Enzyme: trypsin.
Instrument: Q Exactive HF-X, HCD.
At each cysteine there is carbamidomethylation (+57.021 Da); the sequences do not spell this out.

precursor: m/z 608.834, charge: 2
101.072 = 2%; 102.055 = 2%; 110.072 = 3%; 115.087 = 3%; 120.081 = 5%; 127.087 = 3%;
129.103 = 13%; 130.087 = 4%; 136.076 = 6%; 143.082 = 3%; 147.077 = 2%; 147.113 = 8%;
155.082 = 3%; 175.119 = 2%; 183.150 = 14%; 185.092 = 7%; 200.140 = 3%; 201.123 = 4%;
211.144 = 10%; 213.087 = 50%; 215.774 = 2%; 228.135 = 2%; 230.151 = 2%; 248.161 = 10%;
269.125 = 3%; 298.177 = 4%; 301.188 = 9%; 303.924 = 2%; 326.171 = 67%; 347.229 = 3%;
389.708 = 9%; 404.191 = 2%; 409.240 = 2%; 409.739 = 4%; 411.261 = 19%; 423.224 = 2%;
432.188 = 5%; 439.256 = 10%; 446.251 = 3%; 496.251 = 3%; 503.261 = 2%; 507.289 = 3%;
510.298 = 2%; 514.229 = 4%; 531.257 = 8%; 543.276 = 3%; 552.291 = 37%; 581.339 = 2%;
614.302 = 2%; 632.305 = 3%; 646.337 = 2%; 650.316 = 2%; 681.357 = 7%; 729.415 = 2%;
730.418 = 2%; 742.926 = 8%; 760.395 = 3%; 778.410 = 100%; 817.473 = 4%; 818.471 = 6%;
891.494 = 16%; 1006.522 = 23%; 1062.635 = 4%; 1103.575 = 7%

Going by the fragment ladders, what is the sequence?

For precursor m/z 608.834 and charge 2+: neutral mass 1215.653 Da.

For the y series, read from the C-terminus and start from water plus a proton (19.018):
y1 147.113: +128.095 = K
y2 248.161: +101.048 = T
y3 347.229: +99.068 = V
y4 510.298: +163.069 = Y
y6 681.357: +171.059 = perhaps G + N (order unknown)
y7 778.410: +97.053 = P
y8 891.494: +113.084 = L/I
y9 1006.522: +115.028 = D
y10 1103.575: +97.053 = P
What is left from the last y ion to MH+: 113.09 = L/I

b series, N-terminal residue first, counted from a proton (1.007):
b2 211.144: +210.137 = perhaps L/I + P (order unknown)
b3 326.171: +115.027 = D
b4 439.256: +113.085 = L/I

That gives LPDLP{171.059}YVTK; these steps do not settle the rest. L = Leu or Ile.

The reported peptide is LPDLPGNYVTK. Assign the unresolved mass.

The gap of 171.059 is GN, calculated 171.064.
Peptide mass: 1215.650 Da (calculated).

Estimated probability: 99%
Peak annotations: 147.113: y1 | 248.161: y2 | 347.229: y3 | 510.298: y4 | 681.357: y6 | 778.410: y7 | 389.708: y7^2+ | 891.494: y8 | 446.251: y8^2+ | 1006.522: y9 | 1103.575: y10 | 552.291: y10^2+ | 211.144: b2 | 326.171: b3 | 439.256: b4 | 129.103: y1-18 | 130.087: y1-17 | 230.151: y2-18 | 760.395: y7-18 | 183.150: a2 | 298.177: a3 | 411.261: a4 | 127.087: int. PG-28 | 155.082: int. PG | 185.092: int. PD-28 | 201.123: int. VT | 213.087: int. PD | 269.125: int. PGN | 423.224: int. PDLP | 432.188: int. PGNY | 531.257: int. PGNYV | 632.305: int. PGNYVT | 136.076: Imm-Y